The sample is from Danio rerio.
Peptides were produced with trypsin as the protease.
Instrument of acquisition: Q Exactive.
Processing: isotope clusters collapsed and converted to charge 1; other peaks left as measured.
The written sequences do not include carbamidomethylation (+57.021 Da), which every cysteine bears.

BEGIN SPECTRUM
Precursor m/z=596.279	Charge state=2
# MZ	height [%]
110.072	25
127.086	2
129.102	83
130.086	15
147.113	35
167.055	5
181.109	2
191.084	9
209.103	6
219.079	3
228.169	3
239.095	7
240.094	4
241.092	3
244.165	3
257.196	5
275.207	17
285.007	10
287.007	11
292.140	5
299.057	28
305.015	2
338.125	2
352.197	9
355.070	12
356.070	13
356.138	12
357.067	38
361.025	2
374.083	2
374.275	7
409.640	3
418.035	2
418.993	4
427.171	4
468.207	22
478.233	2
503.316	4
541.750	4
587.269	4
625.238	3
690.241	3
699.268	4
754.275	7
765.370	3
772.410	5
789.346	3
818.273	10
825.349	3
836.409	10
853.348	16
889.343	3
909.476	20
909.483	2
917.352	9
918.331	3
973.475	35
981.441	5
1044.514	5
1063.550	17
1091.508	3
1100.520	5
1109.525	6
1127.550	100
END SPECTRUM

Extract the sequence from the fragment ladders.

The 2+ precursor ion, m/z 596.279, has neutral mass 1190.543 Da.

y series read C-terminus first; origin at water plus a proton (19.018):
y1 147.113: +128.095 = K
y2 275.207: +128.094 = K
y3 374.275: +99.068 = V
y4 503.316: +129.041 = E
y6 765.370: +262.054 = tentatively D + M(+15.99), order unknown
y7 836.409: +71.039 = A
y8 973.475: +137.066 = H
y9 1044.514: +71.039 = A
Delta (MH+ - last y): 147.04 = M(+15.99)

Beginning at a proton (1.007), read the b ions from the N-terminus:
b2 219.079: +218.072 = tentatively A + M(+15.99), or M + S, order unknown
b3 356.138: +137.059 = H
b4 427.171: +71.033 = A
b ion 818.273: +391.102 = a stretch of undetermined residues
b ion 917.352: +99.079 = V
From: last b ion; to: whole peptide (MH+ - H2O); difference: 256.19 = a gap consistent with K + K

That gives M(ox)AHA(262.054 Da)EVKK; these steps do not settle the rest.

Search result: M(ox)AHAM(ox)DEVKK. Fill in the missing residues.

M(ox)D accounts for the 262.054 gap (calc. 262.062).
Total: 1190.542 Da calculated, 1190.543 Da from the precursor.

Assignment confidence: 0.99
Fragment matches: 110.072 = imm(H), 129.102 = y1-H2O, 130.086 = y1-NH3, 147.113 = y1, 191.084 = a2, 219.079 = b2, 257.196 = y2-H2O, 275.207 = y2, 292.140 = b3-CH4SO, 338.125 = b3-H2O, 356.138 = b3, 374.275 = y3, 409.640 = b7²⁺, 427.171 = b4, 478.233 = y8-H2O²⁺, 503.316 = y4, 587.269 = p-H2O²⁺, 625.238 = b6-CH4SO, 754.275 = b7-CH4SO, 765.370 = y6, 818.273 = b7, 836.409 = y7, 853.348 = b8-CH4SO, 909.476 = y8-CH4SO, 917.352 = b8, 973.475 = y8, 981.441 = b9-CH4SO, 1044.514 = y9